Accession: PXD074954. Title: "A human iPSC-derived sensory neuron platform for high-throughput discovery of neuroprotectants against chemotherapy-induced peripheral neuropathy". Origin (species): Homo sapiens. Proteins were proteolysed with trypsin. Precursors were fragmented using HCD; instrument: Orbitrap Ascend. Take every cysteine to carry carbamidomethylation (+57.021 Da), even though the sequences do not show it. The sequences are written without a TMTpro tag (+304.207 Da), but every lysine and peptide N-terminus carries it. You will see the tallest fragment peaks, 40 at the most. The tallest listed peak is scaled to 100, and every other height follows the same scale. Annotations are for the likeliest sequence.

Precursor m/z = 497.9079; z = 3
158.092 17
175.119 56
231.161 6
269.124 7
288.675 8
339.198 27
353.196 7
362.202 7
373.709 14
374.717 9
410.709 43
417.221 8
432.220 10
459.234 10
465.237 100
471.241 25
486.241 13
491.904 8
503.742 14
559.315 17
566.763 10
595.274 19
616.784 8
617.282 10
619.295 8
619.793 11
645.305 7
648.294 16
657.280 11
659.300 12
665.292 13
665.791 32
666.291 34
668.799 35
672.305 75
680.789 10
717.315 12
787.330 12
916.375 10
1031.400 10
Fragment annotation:
672.31 → y7
175.12 → y1
410.71 → b4++
595.27 → b9++
158.09 → y1-NH3
559.32 → b2-NH3
503.74 → b6++
486.24 → y5
787.33 → y8
659.30 → b10++
1031.40 → y10
566.76 → b8++
916.38 → y9
491.90 → precursor-H2O+++
417.22 → y4
288.68 → b2++
353.20 → b3++
231.16 → b1++
Candidates: {"RDEDGES[Dehydrated]GGQR": "90%"}
Modified residues: dehydration on S7
Molecular formula: C52[13C]7H95N19[15N]2O24
Explained intensity: 46%
Backbone bonds with an ion: 9 of 10
Protein match: Band 4.1-like protein 1 (EPB41L1, Q9H4G0)